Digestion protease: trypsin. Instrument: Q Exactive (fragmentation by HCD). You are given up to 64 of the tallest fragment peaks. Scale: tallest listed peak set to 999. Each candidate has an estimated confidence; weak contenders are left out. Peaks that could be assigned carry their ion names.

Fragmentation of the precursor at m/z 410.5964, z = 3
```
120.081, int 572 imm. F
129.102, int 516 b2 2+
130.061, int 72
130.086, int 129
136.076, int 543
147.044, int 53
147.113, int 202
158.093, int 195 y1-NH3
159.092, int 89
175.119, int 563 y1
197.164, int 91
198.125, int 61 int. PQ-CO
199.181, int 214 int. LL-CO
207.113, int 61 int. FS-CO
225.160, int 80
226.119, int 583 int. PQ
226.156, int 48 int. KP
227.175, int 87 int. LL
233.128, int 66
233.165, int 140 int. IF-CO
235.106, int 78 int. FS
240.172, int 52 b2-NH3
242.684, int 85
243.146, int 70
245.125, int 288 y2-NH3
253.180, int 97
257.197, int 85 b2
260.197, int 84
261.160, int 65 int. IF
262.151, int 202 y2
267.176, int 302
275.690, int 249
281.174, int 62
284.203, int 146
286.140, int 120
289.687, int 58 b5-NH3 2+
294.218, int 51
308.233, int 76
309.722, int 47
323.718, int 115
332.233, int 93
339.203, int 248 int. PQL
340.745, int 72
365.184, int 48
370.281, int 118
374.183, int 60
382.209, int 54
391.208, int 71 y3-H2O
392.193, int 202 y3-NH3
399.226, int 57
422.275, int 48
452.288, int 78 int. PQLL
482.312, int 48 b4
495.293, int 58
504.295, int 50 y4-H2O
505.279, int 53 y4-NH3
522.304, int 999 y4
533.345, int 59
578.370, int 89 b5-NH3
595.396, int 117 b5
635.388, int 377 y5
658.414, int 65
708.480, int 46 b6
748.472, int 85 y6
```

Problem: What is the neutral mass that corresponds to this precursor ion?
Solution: That works out to 1228.767 Da: (m/z − 1.00728) × 3.

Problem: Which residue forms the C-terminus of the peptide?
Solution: R (arginine).

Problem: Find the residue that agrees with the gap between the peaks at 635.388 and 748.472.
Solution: The match is leucine or isoleucine (L/I): gap 113.084, residue mass 113.084.

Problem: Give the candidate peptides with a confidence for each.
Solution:
1) KKPQLLIFSR (0.99)

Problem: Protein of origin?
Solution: TPR domain protein (TDE_1125, Q73NM7), residues 383 to 392.

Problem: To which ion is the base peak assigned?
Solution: The signal at m/z 522.304 corresponds to y4, namely the last 4 residues (IFSR), charge 1+.